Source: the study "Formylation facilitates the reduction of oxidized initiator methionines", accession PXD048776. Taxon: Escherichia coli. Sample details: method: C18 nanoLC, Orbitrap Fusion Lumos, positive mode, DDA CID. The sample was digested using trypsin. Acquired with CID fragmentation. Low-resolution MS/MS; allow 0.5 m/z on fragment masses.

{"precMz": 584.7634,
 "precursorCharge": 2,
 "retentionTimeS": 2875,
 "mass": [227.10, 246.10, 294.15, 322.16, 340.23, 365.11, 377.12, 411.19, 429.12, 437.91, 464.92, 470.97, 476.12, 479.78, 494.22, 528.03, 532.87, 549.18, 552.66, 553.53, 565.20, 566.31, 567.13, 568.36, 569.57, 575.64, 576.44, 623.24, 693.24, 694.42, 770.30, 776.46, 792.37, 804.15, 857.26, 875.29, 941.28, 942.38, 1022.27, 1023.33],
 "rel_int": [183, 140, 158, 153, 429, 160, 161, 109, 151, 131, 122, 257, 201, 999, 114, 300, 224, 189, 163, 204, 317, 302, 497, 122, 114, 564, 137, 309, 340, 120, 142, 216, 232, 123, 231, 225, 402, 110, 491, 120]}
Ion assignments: y2 +FK 294.15, y3 +A 365.11, y4 +E 494.22, y5 +E 623.24, y6 +M[+15.9949] 770.30, y7^2+ +S 429.12, y8^2+ +T 479.78, b7 804.15, b8 +A 875.29, b9 +F 1022.27, y4-H2O 476.12, y8-NH3 941.28, y7 or b8-H2O 857.26, p-H2O^2+ 575.64, y8-NH3 13C 942.38, b9 13C 1023.33
Shortlist: {"[-17.0265]-QVTSM[+15.9949]EEAFK": "99%"}
Mods: cyclisation to pyroglutamate on the N-terminus and oxidation on M5 | Elemental formula: C50H77N11O19S | Calculated mass: 1167.5118 Da | Bond coverage: 8 of 9 | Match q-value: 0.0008 | Observed mass: 1167.512 Da